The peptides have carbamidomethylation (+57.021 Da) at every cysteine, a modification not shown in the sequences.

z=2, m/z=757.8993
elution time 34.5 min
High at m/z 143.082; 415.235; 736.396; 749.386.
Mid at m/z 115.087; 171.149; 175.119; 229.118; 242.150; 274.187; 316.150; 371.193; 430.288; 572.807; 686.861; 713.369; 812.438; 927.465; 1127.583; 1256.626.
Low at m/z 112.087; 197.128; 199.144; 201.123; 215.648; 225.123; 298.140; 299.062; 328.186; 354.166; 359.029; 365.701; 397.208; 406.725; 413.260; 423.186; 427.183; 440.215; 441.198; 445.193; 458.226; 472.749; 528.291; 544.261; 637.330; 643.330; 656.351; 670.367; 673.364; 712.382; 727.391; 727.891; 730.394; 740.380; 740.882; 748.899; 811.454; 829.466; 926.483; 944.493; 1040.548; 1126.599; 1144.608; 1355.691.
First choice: [+43.0058]-VVESLDVGQDRVR
How sure: almost certain, 99%
Error: -0.5 ppm
Explained intensity: 81%
Bonds covered: 10 of 12
Protein's organism: Homo sapiens
Order not shown by the fragments: G8-D10
Fragment matches: 175.119 (y1), 274.187 (y2), 430.288 (y3), 730.394 (y6), 365.701 (y6++), 829.466 (y7), 415.235 (y7++), 944.493 (y8), 472.749 (y8++), 1144.608 (y10), 572.807 (y10++), 637.330 (y11++), 686.861 (y12++), 143.082 (b1), 242.150 (b2), 371.193 (b3), 458.226 (b4), 413.260 (y3-NH3), 528.291 (y4-NH3), 656.351 (y5-NH3), 712.382 (y6-H2O), 713.369 (y6-NH3), 811.454 (y7-H2O), 812.438 (y7-NH3), 406.725 (y7-NH3++), 926.483 (y8-H2O), 927.465 (y8-NH3), 1040.548 (y9-NH3), 1126.599 (y10-H2O), 1127.583 (y10-NH3), 1256.626 (y11-NH3), 1355.691 (y12-NH3), 440.215 (b4-H2O), 115.087 (a1), 748.899 (p-H2O++), 749.386 (p-NH3++), 201.123 (internal SL), 229.118 (internal VE), 298.140 (internal VES-H2O), 316.150 (internal VES), 328.186 (internal LDV), 445.193 (internal ESLD), 112.087 (imm R-NH3)

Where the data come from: The sample analysed here came from Homo sapiens. Sample conditions: material: lung tissue; clinical group: lung squamous cell carcinoma tumor; method: label-free LC-MS/MS, Q Exactive, basic reversed-phase fractionation; fraction: bRPLC fraction 09. Protein digestion was performed with trypsin. Method used for fragmentation: HCD.